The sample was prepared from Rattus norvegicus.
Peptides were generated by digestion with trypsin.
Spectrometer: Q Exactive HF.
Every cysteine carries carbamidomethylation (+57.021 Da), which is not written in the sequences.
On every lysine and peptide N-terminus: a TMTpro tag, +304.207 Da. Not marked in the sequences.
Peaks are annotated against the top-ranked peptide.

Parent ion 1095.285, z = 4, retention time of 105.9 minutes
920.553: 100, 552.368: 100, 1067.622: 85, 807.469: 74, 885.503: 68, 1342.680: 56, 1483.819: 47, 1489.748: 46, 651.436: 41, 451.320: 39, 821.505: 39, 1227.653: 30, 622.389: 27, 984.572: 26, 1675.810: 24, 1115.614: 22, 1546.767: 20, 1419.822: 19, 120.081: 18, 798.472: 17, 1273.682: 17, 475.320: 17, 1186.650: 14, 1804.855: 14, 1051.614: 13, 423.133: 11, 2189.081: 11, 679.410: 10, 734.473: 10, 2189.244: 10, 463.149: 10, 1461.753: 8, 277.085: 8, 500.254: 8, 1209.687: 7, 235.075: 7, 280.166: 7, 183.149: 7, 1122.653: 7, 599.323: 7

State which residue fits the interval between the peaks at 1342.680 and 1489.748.
The two peaks differ by 147.068; this matches phenylalanine (F), residue mass 147.068.

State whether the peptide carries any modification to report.
Yes, record oxidation on M14 and oxidation on M31.

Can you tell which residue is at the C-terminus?
That is lysine (K).

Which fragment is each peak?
{"imm F": 120.081, "int(SM[+15.9949])": 235.075, "int(EM[+15.9949])": 277.085, "int(FCD)": 423.133, "y1": 451.320, "int(GEEM[+15.9949])": 463.149, "b2": 475.320, "int(PLSAM)": 500.254, "y2": 552.368, "int(PLSAMV)": 599.323, "b3": 622.389, "y3": 651.436, "b4": 679.410, "y4-CH4SO": 734.473, "y4": 798.472, "b5": 807.469, "y5-CH4SO": 821.505, "y5": 885.503, "b6": 920.553, "y6": 984.572, "y7-CH4SO": 1051.614, "b7": 1067.622, "y7": 1115.614, "y8-CH4SO": 1122.653, "y8": 1186.650, "y9-CH4SO": 1209.687, "b8": 1227.653, "y9": 1273.682, "b9": 1342.680, "y11-CH4SO": 1419.822, "a10": 1461.753, "y11": 1483.819, "b10": 1489.748, "b11": 1546.767, "b12": 1675.810, "b13": 1804.855}

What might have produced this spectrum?
GLFGQLFCDFGEEM[+15.9949]VLTDSNGEQPLSAMVSM[+15.9949]VTK (prob. 99%)